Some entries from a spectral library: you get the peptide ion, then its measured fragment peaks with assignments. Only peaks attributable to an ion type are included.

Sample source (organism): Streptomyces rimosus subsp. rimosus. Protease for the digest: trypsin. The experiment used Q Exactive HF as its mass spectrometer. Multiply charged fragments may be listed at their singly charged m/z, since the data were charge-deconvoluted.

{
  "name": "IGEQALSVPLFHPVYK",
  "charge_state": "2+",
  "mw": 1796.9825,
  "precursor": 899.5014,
  "mzs": [129.103, 136.076, 147.113, 171.113, 187.072, 197.129, 240.099, 258.109, 300.157, 310.177, 315.130, 386.168, 428.215, 495.275, 499.253, 506.300, 643.360, 691.396, 790.435, 877.474, 1000.566, 1099.635, 1186.665, 1299.753, 1370.793],
  "intensities": [16, 9, 6, 9, 11, 8, 8, 11, 13, 10, 16, 17, 6, 17, 20, 41, 12, 8, 8, 5, 100, 19, 46, 24, 16],
  "ion": ["y_1-H2O+", "Y immonium", "y_1+", "b_2+", "internal GE", "internal VP", "internal EQ-H2O", "internal EQ", "b_3+", "y_2+", "internal GEQ", "internal GEQA", "b_4+", "internal PLFH", "b_5+", "y_4+", "y_5+", "internal PLFHPV", "y_6+", "b_9-H2O+", "y_8+", "y_9+", "y_10+", "y_11+", "y_12+"]
}
P(correct): 99%